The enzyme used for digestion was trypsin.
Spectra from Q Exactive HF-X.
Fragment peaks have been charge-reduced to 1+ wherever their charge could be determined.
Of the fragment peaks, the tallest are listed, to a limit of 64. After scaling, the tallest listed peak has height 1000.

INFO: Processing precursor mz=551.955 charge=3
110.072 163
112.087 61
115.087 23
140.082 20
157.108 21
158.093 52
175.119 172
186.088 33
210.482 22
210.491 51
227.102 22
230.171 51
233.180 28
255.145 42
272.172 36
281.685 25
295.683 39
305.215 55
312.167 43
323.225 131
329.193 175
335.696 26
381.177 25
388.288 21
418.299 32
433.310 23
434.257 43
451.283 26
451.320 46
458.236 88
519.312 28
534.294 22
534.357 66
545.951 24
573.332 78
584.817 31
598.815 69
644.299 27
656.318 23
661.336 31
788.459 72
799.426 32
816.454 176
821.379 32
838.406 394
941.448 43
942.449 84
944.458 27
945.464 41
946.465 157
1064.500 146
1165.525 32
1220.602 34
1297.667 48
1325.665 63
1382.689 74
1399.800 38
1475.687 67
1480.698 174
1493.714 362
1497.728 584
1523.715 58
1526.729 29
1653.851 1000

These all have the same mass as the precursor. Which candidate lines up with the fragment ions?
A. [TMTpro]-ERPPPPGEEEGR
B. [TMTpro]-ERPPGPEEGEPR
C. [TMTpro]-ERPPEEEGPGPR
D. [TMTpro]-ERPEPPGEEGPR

Option D. The b and y ion matches total 5 for A, 10 for B, 9 for C and 15 for D.

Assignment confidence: very high
Fragment ions: R-NH3 immonium = 112.09; y1-H2O = 157.11; y1-NH3 = 158.09; y1 = 175.12; y2-NH3 = 255.15; y2 = 272.17; b2++ = 295.68; cleaved tag = 305.22; y3-NH3 = 312.17; y3 = 329.19; b3-NH3++ = 335.70; int. EPPG = 381.18; b1 = 434.26; y4 = 458.24; b7++ = 534.29; precursor-H2O+++ = 545.95; b2-NH3 = 573.33; b8++ = 598.82; y6 = 644.30; a4 = 788.46; b4-NH3 = 799.43; b4 = 816.45; y8-NH3 = 821.38; y8 = 838.41; y10 = 1064.50; y11 = 1220.60; a9 = 1297.67; b9 = 1325.67; b10 = 1382.69; precursor = 1653.85